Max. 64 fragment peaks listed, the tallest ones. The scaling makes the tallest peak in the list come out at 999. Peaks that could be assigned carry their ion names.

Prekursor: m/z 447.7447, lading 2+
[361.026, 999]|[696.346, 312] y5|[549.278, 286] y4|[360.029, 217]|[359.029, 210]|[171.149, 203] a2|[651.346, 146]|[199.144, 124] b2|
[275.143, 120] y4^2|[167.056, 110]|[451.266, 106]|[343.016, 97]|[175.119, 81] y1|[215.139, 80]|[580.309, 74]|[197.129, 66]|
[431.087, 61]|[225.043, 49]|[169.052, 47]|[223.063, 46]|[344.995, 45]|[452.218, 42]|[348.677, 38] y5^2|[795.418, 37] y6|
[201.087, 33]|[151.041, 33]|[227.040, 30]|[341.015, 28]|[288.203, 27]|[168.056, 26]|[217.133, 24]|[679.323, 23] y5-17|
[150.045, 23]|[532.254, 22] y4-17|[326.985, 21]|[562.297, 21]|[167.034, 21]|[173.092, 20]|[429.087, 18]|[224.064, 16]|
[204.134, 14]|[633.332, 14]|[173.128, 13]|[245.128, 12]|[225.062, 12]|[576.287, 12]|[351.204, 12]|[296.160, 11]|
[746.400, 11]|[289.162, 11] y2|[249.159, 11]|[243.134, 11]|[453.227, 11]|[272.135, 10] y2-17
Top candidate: VVFPYNR, 99%
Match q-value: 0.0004
Organism: Aquifex aeolicus

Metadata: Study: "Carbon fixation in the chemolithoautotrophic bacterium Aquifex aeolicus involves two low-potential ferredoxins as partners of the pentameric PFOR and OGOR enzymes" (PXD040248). The sample was prepared from Aquifex aeolicus. Sample details: strain: VF5; material: cells; medium: SME mineral medium with H2/CO2 and thiosulfate; time: late exponential phase; extract: soluble fraction. The proteins underwent trypsin digestion. Fragmentation by HCD; spectra measured on Q Exactive.